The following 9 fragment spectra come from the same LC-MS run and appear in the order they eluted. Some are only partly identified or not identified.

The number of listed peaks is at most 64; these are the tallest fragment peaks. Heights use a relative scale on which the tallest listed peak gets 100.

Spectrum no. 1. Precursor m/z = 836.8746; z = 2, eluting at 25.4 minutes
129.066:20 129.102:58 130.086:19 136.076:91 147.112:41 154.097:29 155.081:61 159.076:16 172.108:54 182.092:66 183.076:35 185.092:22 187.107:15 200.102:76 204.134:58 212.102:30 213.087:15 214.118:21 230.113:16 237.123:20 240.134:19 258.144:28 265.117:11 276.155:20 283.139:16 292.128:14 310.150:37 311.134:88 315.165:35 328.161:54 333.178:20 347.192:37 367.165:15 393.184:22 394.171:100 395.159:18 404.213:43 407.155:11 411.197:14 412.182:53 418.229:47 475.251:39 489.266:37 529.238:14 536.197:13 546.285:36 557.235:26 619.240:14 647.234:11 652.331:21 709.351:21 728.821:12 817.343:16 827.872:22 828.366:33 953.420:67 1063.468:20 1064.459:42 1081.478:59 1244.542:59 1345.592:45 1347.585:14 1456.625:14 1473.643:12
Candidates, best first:
- QAQTYQDE[Carbamidomethyl]YAAAEK	35%
- QAQTYQDEYAAAE[Carbamidomethyl]K	30%
- QAQTYQD[Carbamidomethyl]EYAAAEK	10%
Too few site-determining ions to place the modification firmly.
Fragment assignments under the best match:
* 129.102 = y1-H2O
* 130.086 = y1-NH3
* 136.076 = immonium Y
* 147.112 = y1
* 172.108 = a2
* 182.092 = b2-H2O
* 183.076 = b2-NH3
* 200.102 = b2
* 212.102 = QT-H2O internal
* 214.118 = AAA internal
* 230.113 = QT internal
* 237.123 = TY-CO internal
* 258.144 = y2-H2O
* 265.117 = TY internal
* 276.155 = y2
* 292.128 = YQ internal
* 310.150 = b3-H2O
* 311.134 = b3-NH3
* 328.161 = b3
* 347.192 = y3
* 407.155 = YQD internal
* 411.197 = b4-H2O
* 412.182 = b4-NH3
* 418.229 = y4
* 489.266 = y5
* 536.197 = DE[Carbamidomethyl]YA internal
* 652.331 = y6
* 728.821 = y12-NH3++
* 817.343 = b7-H2O
* 827.872 = precursor-H2O++
* 828.366 = precursor-NH3++
* 953.420 = y8
* 1063.468 = y9-H2O
* 1064.459 = y9-NH3
* 1081.478 = y9
* 1244.542 = y10
* 1345.592 = y11
* 1456.625 = y12-NH3
* 1473.643 = y12

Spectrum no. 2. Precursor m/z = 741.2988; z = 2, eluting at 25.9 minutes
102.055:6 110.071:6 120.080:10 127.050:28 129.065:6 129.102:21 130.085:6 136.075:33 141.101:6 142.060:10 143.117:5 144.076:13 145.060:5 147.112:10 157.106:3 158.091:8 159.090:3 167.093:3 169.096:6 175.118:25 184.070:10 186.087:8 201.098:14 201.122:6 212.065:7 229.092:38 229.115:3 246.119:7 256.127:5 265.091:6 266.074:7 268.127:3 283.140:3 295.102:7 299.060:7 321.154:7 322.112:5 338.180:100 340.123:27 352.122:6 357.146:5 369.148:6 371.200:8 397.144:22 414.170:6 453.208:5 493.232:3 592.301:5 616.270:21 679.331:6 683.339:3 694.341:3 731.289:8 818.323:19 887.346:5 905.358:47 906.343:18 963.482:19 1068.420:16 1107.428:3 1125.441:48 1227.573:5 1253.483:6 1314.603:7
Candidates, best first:
- [Carbamidomethyl]-NGQGYSSDYDYR	60%
Fragment assignments:
* 136.075 = immonium Y
* 144.076 = a1
* 157.106 = y1-H2O
* 158.091 = y1-NH3
* 175.118 = y1
* 186.087 = GQ internal
* 201.098 = a2
* 212.065 = b2-NH3
* 229.092 = b2
* 321.154 = y2-NH3
* 338.180 = y2
* 340.123 = b3-NH3
* 357.146 = b3
* 397.144 = b4-NH3
* 414.170 = b4
* 453.208 = y3
* 616.270 = y4
* 731.289 = y5
* 818.323 = y6
* 887.346 = y7-H2O
* 905.358 = y7
* 1068.420 = y8
* 1107.428 = y9-H2O
* 1125.441 = y9
* 1253.483 = y10

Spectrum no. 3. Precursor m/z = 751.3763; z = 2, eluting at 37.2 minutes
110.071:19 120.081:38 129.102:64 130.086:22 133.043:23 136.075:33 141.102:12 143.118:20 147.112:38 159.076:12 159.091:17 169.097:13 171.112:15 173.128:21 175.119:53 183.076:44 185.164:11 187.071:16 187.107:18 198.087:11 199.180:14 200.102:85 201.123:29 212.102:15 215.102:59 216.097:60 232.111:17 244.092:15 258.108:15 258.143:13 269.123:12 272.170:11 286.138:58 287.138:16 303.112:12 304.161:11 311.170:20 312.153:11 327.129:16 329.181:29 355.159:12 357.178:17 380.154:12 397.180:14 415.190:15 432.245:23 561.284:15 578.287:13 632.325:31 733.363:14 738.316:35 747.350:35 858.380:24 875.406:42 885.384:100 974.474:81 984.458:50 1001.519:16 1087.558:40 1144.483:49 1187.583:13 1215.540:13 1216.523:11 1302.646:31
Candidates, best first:
- AQSQIVQDAED[Carbamidomethyl]IK	70%
Fragment assignments:
* 129.102 = y1-H2O
* 130.086 = y1-NH3
* 147.112 = y1
* 183.076 = b2-NH3
* 200.102 = b2
* 269.123 = b3-H2O
* 287.138 = b3
* 311.170 = SQI-H2O internal
* 329.181 = SQI internal
* 397.180 = b4-H2O
* 415.190 = b4
* 432.245 = y3
* 561.284 = y4
* 632.325 = y5
* 747.350 = y6
* 858.380 = y7-NH3
* 875.406 = y7
* 974.474 = y8
* 1087.558 = y9
* 1302.646 = y11

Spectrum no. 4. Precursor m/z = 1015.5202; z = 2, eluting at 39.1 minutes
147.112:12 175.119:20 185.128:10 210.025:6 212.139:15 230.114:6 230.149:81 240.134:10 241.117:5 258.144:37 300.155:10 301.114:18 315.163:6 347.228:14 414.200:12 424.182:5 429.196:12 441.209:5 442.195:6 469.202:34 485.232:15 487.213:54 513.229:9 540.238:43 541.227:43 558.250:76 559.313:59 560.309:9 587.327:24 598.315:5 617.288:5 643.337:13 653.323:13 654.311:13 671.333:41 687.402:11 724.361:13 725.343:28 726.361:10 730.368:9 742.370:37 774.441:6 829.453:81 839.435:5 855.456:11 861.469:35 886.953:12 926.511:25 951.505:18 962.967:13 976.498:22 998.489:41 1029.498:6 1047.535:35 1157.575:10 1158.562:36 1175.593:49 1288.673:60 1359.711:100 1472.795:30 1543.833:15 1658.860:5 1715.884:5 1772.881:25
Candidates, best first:
- [Carbamidomethyl]-SLGGDAIAIQADSSKPDSIK	30%
- SLGGD[Carbamidomethyl]AIAIQADSSKPDSIK	5%
Too few site-determining ions to place the modification firmly.
Fragment assignments under the best match:
* 147.112 = y1
* 185.128 = AI internal
* 230.149 = a2
* 240.134 = b2-H2O
* 258.144 = b2
* 300.155 = DAI internal
* 301.114 = GGDA internal
* 315.163 = b3
* 347.228 = y3
* 469.202 = b5-H2O
* 487.213 = b5
* 540.238 = b6-H2O
* 558.250 = b6
* 559.313 = y5
* 643.337 = a7
* 653.323 = b7-H2O
* 671.333 = b7
* 687.402 = y6
* 724.361 = b8-H2O
* 742.370 = b8
* 774.441 = y7
* 855.456 = b9
* 861.469 = y8
* 886.953 = y18++
* 976.498 = y9
* 1047.535 = y10
* 1157.575 = y11-H2O
* 1158.562 = y11-NH3
* 1175.593 = y11
* 1288.673 = y12
* 1359.711 = y13
* 1472.795 = y14
* 1543.833 = y15
* 1658.860 = y16
* 1715.884 = y17
* 1772.881 = y18

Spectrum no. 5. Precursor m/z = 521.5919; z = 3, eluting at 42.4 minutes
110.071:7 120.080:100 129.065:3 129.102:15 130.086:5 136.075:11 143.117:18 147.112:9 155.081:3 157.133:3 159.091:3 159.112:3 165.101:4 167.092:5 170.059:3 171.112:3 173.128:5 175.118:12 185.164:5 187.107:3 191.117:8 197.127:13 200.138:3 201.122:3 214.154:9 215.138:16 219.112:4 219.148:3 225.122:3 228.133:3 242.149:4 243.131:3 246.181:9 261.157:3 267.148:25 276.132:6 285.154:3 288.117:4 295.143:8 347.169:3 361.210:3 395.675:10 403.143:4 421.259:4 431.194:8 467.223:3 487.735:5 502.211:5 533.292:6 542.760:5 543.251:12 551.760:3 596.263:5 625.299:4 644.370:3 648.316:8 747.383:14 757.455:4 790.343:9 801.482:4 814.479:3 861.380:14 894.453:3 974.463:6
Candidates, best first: none found

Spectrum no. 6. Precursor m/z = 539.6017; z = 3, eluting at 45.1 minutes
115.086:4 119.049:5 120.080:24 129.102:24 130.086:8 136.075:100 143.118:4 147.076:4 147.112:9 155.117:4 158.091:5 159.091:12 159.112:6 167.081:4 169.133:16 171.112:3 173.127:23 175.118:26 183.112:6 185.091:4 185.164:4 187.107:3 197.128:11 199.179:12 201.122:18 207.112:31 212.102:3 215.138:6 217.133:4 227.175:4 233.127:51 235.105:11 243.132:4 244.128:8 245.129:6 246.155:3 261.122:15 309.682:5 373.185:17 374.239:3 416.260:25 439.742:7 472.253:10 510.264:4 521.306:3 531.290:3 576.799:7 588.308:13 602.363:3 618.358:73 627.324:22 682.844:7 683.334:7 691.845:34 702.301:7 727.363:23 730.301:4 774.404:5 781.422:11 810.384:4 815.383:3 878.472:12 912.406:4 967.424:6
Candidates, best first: none found

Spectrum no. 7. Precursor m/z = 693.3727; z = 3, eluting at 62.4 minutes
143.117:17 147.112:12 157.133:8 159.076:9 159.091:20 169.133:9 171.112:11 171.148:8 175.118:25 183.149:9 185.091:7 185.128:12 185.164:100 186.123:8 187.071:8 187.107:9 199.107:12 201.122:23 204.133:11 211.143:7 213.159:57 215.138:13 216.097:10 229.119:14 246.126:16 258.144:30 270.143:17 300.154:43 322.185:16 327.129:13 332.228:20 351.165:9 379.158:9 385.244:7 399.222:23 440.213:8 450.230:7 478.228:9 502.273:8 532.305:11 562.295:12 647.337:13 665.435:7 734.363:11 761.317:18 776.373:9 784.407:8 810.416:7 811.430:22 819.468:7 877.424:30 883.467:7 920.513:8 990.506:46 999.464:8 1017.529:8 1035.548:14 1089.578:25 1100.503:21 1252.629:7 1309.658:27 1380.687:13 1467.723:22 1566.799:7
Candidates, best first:
- VLADIVSAGYVLTEDAEKK[Carbamidomethyl]	65%
- VLADIVSAGYVLTEDAEK[Carbamidomethyl]K	5%
Too few site-determining ions to place the modification firmly.
Fragment assignments under the best match:
* 157.133 = LA-CO internal
* 159.076 = SA internal
* 185.128 = LA internal
* 185.164 = a2
* 186.123 = y1-H2O
* 187.071 = AD internal
* 187.107 = y1-NH3
* 201.122 = DI-CO internal
* 204.133 = y1
* 213.159 = b2
* 215.138 = LT internal
* 216.097 = SAG internal
* 229.119 = DI internal
* 258.144 = y4-NH3++
* 300.154 = LAD internal
* 332.228 = y2
* 379.158 = SAGY internal
* 399.222 = b4
* 532.305 = y4
* 647.337 = y5
* 734.363 = y13++
* 776.373 = y6
* 877.424 = y7
* 990.506 = y8
* 1089.578 = y9
* 1252.629 = y10
* 1309.658 = y11
* 1380.687 = y12
* 1467.723 = y13
* 1566.799 = y14

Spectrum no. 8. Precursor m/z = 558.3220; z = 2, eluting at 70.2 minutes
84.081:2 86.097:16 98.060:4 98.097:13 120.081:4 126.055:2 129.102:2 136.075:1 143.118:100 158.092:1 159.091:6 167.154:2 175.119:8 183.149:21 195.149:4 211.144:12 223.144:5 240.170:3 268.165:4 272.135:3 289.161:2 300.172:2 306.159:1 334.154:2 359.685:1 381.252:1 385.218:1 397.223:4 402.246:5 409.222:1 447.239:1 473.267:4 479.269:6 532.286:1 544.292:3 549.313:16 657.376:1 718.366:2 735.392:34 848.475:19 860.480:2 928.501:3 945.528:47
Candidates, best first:
- [Carbamidomethyl]-IPLWFLNR	90%
Theoretical neutral mass: 1114.6287 Da
Precursor error: +0.6 ppm
Intensity explained: 88%
Backbone bonds with an ion: 7 of 7
Species: Phaeodactylum tricornutum
Residues the ladder does not order: none
Fragment assignments:
* 86.097 = immonium L/I
* 120.081 = immonium F
* 143.118 = a1
* 158.092 = y1-NH3
* 159.091 = immonium W
* 175.119 = y1
* 183.149 = PL-CO internal
* 211.144 = PL internal
* 240.170 = a2
* 268.165 = b2
* 272.135 = y2-NH3
* 289.161 = y2
* 300.172 = LW internal
* 306.159 = WF-CO internal
* 334.154 = WF internal
* 359.685 = y5-NH3++
* 381.252 = b3
* 385.218 = y3-NH3
* 397.223 = PLW internal
* 402.246 = y3
* 447.239 = LWF internal
* 473.267 = y7++
* 532.286 = y4-NH3
* 544.292 = PLWF internal
* 549.313 = y4
* 657.376 = PLWFL internal
* 718.366 = y5-NH3
* 735.392 = y5
* 848.475 = y6
* 928.501 = y7-NH3
* 945.528 = y7

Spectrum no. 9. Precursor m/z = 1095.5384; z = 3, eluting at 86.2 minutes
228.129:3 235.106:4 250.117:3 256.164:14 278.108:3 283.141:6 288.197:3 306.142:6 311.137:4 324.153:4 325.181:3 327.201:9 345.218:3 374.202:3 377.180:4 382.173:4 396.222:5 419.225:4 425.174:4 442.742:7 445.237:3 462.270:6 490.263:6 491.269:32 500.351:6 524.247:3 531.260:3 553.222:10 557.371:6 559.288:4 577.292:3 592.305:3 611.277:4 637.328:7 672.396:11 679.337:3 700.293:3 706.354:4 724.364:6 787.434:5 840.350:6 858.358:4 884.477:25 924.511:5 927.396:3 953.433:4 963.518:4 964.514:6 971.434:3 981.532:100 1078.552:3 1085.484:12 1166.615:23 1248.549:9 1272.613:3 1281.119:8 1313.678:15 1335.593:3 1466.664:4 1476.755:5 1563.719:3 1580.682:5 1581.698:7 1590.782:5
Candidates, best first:
- ALAAYFSPPEGGDFGTLNYFANPPDD[Carbamidomethyl]LVLR	65%
Fragment assignments:
* 235.106 = AY internal
* 256.164 = b3
* 283.141 = YF-CO internal
* 288.197 = y2
* 306.142 = AAY internal
* 311.137 = YF internal
* 324.153 = PPE internal
* 327.201 = b4
* 382.173 = AYF internal
* 419.225 = LAAY internal
* 442.742 = y7++
* 462.270 = a5
* 490.263 = b5
* 491.269 = y8++
* 500.351 = y4
* 553.222 = PPEGGD internal
* 637.328 = b6
* 672.396 = y5
* 706.354 = b7-H2O
* 724.364 = b7
* 787.434 = y6
* 884.477 = y7
* 963.518 = y8-H2O
* 964.514 = y8-NH3
* 981.532 = y8
* 1078.552 = y9-NH3
* 1166.615 = y10
* 1272.613 = y23-NH3++
* 1281.119 = y23++
* 1313.678 = y11
* 1476.755 = y12
* 1563.719 = b16-H2O
* 1581.698 = b16
* 1590.782 = y13

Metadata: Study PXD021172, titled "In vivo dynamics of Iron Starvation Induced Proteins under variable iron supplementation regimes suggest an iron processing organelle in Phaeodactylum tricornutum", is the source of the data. This sample is of Phaeodactylum tricornutum origin. Conditions of this sample: material: cells. Proteins were subjected to digestion with trypsin. The instrument in this experiment was Q Exactive Plus.